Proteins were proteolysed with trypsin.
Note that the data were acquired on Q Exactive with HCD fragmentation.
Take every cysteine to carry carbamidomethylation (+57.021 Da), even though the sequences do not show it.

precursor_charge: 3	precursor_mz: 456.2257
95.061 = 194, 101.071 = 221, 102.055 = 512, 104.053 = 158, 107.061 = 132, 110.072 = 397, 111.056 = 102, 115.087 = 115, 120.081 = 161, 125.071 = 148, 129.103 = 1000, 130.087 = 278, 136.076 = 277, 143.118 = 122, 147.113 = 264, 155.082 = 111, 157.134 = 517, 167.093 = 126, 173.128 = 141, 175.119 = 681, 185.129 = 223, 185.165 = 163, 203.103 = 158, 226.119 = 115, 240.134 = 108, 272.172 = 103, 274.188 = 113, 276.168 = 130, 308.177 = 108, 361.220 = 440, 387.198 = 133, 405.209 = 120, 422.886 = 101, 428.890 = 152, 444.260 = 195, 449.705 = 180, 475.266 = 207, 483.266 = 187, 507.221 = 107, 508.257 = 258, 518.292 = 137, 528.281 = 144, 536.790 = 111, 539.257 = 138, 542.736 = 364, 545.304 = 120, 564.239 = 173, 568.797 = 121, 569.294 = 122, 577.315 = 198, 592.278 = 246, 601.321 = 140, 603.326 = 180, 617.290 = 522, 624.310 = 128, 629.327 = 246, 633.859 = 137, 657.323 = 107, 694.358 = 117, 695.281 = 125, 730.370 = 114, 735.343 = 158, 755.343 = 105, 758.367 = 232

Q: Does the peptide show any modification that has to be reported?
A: Yes. What should be reported: oxidation on M8.

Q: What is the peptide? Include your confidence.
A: TERIEETM[Oxidation]SVR, 99%

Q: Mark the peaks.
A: [(175.12, "y(1)"), (274.19, "y(2)"), (361.22, "y(3)"), (508.26, "y(4)"), (568.80, "y(9)++"), (387.20, "b(3)"), (629.33, "b(5)"), (758.37, "b(6)"), (444.26, "y(4)-CH4SO"), (545.30, "y(5)-CH4SO"), (592.28, "y(5)-NH3"), (536.79, "y(9)-CH4SO++"), (624.31, "y(10)-H2O++"), (203.10, "a(2)"), (730.37, "a(6)"), (528.28, "internal-ERIE"), (102.06, "Imm-E"), (104.05, "Imm-M"), (569.29, "y(9)++ isotope")]
Another precursor seems to contribute: HPEAEMAQNSVR, charge 3, m/z 456.88; its peaks: y(4) 475.27, b(5) 564.24, y(5) 603.33, b(6) 695.28